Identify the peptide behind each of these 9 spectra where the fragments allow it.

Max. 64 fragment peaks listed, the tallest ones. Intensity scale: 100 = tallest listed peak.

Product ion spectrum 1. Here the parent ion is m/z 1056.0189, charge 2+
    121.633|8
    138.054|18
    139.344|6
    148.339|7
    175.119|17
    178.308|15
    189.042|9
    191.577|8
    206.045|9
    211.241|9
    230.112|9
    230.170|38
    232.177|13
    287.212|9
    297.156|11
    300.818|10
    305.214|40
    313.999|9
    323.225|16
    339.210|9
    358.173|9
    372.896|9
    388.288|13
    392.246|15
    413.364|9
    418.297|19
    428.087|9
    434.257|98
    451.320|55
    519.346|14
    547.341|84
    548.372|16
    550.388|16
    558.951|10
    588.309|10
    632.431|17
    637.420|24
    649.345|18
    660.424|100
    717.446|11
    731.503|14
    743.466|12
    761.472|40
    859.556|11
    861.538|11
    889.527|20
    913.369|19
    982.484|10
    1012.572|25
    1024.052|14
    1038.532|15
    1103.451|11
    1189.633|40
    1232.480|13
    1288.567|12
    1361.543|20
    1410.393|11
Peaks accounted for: [(305.21, "tag ion"), (392.25, "b_1"), (451.32, "y_1"), (550.39, "y_2"), (637.42, "y_3"), (649.35, "b_3"), (861.54, "y_5-H2O"), (913.37, "b_5"), (1103.45, "b_6"), (1232.48, "b_7"), (1361.54, "b_8")]
Rank 1: [+304.2071]-SQEC[+45.9877]DW[+3.9949]EEISVK[+304.2071] (confidence 40%); or other (confidence 60%)

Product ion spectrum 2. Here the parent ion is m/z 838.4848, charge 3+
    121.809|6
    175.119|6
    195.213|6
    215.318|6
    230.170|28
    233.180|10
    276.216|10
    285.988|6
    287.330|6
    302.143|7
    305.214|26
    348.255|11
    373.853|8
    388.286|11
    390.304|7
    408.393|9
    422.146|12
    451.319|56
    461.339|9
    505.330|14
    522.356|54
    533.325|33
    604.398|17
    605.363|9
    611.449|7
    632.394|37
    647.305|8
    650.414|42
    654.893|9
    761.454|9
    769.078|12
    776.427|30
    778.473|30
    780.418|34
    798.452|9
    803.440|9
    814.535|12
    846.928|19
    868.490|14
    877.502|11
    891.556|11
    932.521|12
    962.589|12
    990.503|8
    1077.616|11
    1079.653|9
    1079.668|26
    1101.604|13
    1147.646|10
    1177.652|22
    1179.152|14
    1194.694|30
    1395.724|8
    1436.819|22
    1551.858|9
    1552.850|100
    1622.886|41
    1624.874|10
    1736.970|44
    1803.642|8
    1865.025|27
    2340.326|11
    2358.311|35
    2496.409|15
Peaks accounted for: [(305.21, "tag ion"), (451.32, "y_1"), (505.33, "y_2-NH3"), (522.36, "y_2"), (650.41, "y_3"), (776.43, "b_8^2"), (778.47, "y_4"), (803.44, "b_9-NH3^2"), (868.49, "b_10^2"), (891.56, "y_5"), (932.52, "b_11^2"), (962.59, "y_6"), (1077.62, "y_7"), (1079.67, "b_4"), (1194.69, "b_5"), (1436.82, "b_7"), (1551.86, "b_8"), (1622.89, "b_9")]
Rank 1: (tmtpro)-NK(tmtpro)LN(deam)DLEDALQQAK(tmtpro) (confidence 65%); or (tmtpro)-N(deam)K(tmtpro)LNDLEDALQQAK(tmtpro) (confidence 35%)
Taxon: Homo sapiens

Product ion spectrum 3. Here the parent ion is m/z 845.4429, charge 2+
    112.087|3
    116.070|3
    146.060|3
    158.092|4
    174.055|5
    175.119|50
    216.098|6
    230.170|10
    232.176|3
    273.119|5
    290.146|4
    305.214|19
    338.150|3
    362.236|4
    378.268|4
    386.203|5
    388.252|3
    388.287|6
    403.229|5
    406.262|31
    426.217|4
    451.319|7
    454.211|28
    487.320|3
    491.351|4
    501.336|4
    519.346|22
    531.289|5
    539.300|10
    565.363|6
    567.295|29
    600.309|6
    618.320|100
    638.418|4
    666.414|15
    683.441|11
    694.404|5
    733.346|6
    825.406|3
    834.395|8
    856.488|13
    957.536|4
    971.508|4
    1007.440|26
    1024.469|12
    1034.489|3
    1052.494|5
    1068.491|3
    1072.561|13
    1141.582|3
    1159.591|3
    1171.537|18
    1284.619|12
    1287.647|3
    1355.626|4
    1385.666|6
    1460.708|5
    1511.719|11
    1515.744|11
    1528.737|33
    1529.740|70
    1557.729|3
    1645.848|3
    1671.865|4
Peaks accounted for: [(112.09, "R-NH3 immonium"), (158.09, "y_1-NH3"), (175.12, "y_1"), (216.10, "int(SQ)"), (273.12, "y_2-NH3"), (290.15, "y_2"), (305.21, "tag ion"), (338.15, "int(FW(kyn))"), (378.27, "a_1"), (386.20, "y_3-NH3"), (403.23, "y_3"), (406.26, "b_1"), (491.35, "a_2"), (501.34, "b_2-H2O"), (519.35, "b_2"), (531.29, "y_4"), (600.31, "y_5-H2O"), (618.32, "y_5"), (638.42, "a_3"), (666.41, "b_3"), (733.35, "y_6"), (834.40, "y_7"), (856.49, "b_4"), (957.54, "b_5"), (1007.44, "y_8-NH3"), (1024.47, "y_8"), (1072.56, "b_6"), (1141.58, "b_7-H2O"), (1159.59, "b_7"), (1171.54, "y_9"), (1284.62, "y_10"), (1287.65, "b_8")]
Rank 1: (tmtpro)-TIFW(kyn)TDSQLDR (confidence 90%)
PTMs: a TMTpro tag on the N-terminus and oxidation to kynurenine on W4 | Backbone bonds with an ion: 10 of 10 | Taxon: Mus musculus

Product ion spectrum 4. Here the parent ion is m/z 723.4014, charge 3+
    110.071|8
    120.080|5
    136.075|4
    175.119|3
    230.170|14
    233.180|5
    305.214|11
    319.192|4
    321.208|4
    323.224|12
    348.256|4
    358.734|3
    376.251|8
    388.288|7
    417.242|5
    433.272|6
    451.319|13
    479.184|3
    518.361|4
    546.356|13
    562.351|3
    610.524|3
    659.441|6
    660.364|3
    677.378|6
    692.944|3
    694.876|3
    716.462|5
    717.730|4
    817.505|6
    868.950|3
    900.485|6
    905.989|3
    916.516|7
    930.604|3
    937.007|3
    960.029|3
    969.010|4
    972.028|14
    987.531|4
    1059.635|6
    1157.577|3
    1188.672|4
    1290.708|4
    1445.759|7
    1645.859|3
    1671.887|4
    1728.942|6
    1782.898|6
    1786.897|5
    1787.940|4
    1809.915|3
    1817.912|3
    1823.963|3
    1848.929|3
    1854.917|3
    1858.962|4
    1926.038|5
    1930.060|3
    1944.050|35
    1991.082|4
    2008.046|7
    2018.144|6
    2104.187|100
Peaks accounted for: [(305.21, "tag ion"), (348.26, "a_1"), (376.25, "b_1"), (417.24, "y_4^2"), (433.27, "b_2"), (451.32, "y_1"), (518.36, "a_3"), (546.36, "b_3"), (562.35, "y_2"), (659.44, "b_4"), (677.38, "y_3"), (716.46, "b_5"), (717.73, "prec-NH3^3"), (817.51, "b_6"), (916.52, "y_5-CH4SO"), (1059.64, "b_8"), (1188.67, "b_9"), (1445.76, "y_10-CH4SO"), (1728.94, "y_13-CH4SO")]
Rank 1: (tmtpro)-AGLLGTLEEM(ox)RDE(-h2o)K(tmtpro) (confidence 50%); or (tmtpro)-AGLLGTLEEM(ox)RD(-h2o)EK(tmtpro) (confidence 40%)
Taxon: Mus musculus

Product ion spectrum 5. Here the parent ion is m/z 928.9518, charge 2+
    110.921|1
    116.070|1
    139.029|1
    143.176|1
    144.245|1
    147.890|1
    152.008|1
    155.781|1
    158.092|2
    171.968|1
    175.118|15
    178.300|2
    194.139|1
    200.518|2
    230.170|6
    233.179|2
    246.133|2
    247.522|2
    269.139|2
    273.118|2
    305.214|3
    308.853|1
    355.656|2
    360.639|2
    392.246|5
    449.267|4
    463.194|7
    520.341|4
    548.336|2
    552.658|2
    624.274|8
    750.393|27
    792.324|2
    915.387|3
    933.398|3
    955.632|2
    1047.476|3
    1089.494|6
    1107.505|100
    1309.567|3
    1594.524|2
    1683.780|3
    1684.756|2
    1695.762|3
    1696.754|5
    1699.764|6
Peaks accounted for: [(158.09, "y_1-NH3"), (175.12, "y_1"), (273.12, "y_2-NH3"), (305.21, "tag ion"), (392.25, "b_1"), (449.27, "b_2"), (463.19, "y_3-NH3"), (520.34, "a_3"), (548.34, "b_3"), (624.27, "y_5"), (750.39, "b_5"), (1089.49, "y_10-H2O"), (1107.51, "y_10"), (1309.57, "y_12")]
Rank 1: (tmtpro)-SGVSDPGSLESGW(kyn)DR (confidence 40%); or other (confidence 60%)

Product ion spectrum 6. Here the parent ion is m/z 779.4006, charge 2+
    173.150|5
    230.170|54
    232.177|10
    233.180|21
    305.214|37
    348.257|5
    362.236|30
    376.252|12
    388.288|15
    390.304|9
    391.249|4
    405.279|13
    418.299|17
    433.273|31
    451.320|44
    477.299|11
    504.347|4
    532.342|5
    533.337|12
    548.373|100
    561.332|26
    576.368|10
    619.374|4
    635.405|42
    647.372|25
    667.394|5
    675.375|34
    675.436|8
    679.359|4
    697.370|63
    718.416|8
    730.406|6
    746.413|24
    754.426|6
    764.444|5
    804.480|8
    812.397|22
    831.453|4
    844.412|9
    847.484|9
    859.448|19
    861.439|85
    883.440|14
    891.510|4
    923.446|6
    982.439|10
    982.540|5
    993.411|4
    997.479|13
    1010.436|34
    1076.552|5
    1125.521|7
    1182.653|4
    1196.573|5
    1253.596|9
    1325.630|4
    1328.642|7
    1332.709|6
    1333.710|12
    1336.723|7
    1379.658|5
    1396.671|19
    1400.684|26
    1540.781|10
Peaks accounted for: [(305.21, "tag ion"), (362.24, "b_1"), (405.28, "a_2"), (433.27, "b_2"), (451.32, "y_1"), (533.34, "a_3"), (548.37, "y_2"), (561.33, "b_3"), (675.38, "b_4"), (679.36, "y_3-H2O"), (697.37, "y_3"), (718.42, "a_5"), (746.41, "b_5"), (812.40, "y_4"), (844.41, "b_6-NH3"), (861.44, "b_6"), (883.44, "y_5"), (982.44, "a_7"), (993.41, "b_7-NH3"), (997.48, "y_6"), (1010.44, "b_7"), (1196.57, "y_8")]
Rank 1: [+304.2071]-GAQNADC[+45.9877]PK[+304.2071] (confidence 90%)
Taxon: Mus musculus

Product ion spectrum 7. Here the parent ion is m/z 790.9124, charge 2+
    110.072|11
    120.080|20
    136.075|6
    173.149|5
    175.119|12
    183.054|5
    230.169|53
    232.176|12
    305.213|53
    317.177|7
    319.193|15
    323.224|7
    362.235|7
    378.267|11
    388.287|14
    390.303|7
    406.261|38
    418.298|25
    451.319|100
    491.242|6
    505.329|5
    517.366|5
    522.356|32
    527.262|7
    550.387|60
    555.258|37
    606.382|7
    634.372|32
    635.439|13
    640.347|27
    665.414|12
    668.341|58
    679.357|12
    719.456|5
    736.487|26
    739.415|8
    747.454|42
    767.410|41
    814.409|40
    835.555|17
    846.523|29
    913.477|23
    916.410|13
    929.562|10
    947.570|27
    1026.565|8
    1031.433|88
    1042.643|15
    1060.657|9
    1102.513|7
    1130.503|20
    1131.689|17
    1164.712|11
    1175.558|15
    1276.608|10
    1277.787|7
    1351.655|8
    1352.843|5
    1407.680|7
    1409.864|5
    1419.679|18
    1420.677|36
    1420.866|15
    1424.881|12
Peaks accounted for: [(305.21, "tag ion"), (378.27, "a_1"), (406.26, "b_1"), (451.32, "y_1"), (527.26, "a_2"), (550.39, "y_2"), (555.26, "b_2"), (640.35, "a_3"), (665.41, "y_3"), (668.34, "b_3"), (739.42, "a_4"), (767.41, "b_4"), (814.41, "y_4"), (913.48, "y_5"), (916.41, "b_5"), (1026.57, "y_6"), (1031.43, "b_6"), (1102.51, "a_7"), (1130.50, "b_7"), (1175.56, "y_7")]
Rank 1: [+304.2071]-TC[+45.9877]IVC[+45.9877]DVK[+304.2071] (confidence 90%)
Taxon: Mus musculus

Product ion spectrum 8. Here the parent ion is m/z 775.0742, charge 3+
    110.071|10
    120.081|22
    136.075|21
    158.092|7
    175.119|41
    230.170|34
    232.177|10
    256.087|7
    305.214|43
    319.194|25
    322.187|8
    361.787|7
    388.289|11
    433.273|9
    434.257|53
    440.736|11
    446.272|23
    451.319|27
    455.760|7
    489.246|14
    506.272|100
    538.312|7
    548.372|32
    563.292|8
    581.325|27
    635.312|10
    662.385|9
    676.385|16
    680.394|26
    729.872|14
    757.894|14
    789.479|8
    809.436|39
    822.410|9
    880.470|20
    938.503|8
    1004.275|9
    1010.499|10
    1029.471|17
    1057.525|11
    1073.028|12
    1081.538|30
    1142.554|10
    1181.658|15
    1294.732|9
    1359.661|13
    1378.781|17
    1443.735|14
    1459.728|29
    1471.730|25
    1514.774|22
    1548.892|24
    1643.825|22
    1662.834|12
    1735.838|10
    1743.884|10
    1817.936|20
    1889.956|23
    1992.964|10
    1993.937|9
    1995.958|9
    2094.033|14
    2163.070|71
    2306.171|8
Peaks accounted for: [(120.08, "F immonium"), (158.09, "y_1-NH3"), (175.12, "y_1"), (305.21, "tag ion"), (322.19, "y_2"), (434.26, "b_1"), (489.25, "y_4-NH3"), (506.27, "y_4"), (581.33, "b_2"), (635.31, "y_5"), (662.39, "b_3-H2O"), (680.39, "b_3"), (757.89, "y_10^2"), (789.48, "int(LNK[+304.2071]E)"), (809.44, "b_4"), (822.41, "y_11^2"), (880.47, "b_5"), (1029.47, "b_6"), (1142.55, "b_7"), (1181.66, "y_7"), (1294.73, "y_8"), (1443.74, "y_9"), (1514.77, "y_10"), (1643.83, "y_11"), (1817.94, "b_10"), (1889.96, "y_13")]
Rank 1: [+304.2071]-EFVEAC[+45.9877]LNK[+304.2071]EPSFR (confidence 90%)
Taxon: Mus musculus

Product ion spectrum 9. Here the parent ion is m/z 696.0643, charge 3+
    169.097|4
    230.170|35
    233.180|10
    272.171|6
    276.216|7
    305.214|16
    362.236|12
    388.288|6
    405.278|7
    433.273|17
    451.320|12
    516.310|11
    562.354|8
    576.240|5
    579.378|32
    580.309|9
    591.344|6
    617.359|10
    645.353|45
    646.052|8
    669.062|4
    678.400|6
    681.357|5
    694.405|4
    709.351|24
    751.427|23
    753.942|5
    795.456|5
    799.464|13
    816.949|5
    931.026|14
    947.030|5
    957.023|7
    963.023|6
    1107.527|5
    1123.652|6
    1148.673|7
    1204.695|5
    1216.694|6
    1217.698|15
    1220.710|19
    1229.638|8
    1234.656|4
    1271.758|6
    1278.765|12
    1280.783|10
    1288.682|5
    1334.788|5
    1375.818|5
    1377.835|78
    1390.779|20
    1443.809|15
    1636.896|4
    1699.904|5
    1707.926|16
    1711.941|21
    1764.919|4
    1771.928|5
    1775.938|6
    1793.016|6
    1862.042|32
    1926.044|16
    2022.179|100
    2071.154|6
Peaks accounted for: [(305.21, "tag ion"), (362.24, "b_1"), (405.28, "a_2"), (433.27, "b_2"), (451.32, "y_1"), (516.31, "b_3-CH4SO"), (562.35, "y_2-NH3"), (579.38, "y_2"), (580.31, "b_3"), (645.35, "b_4-CH4SO"), (681.36, "a_4"), (694.41, "y_3"), (709.35, "b_4"), (751.43, "y_4"), (753.94, "y_8^2"), (799.46, "int(PPK(tmtpro)GN(deam))"), (1271.76, "b_7-CH4SO"), (1280.78, "y_6"), (1377.84, "y_7"), (1443.81, "b_9-CH4SO"), (1636.90, "y_9-NH3"), (1707.93, "y_10-NH3")]
Rank 1: (tmtpro)-GAM(ox)EPPK(tmtpro)GN(deam)QK(tmtpro) (confidence 99%)
PTMs: a TMTpro tag on the N-terminus, oxidation on M3, a TMTpro tag on K7, deamidation on N9 and a TMTpro tag on K11 | Backbone bonds with an ion: 9 of 10 | Taxon: Mus musculus

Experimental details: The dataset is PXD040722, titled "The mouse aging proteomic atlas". Species: Mus musculus. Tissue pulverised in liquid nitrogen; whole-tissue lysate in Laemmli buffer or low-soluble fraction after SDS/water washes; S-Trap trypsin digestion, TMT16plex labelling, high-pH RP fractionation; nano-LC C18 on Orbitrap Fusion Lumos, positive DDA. The proteins underwent trypsin digestion. For these measurements the instrument was Orbitrap Fusion Lumos.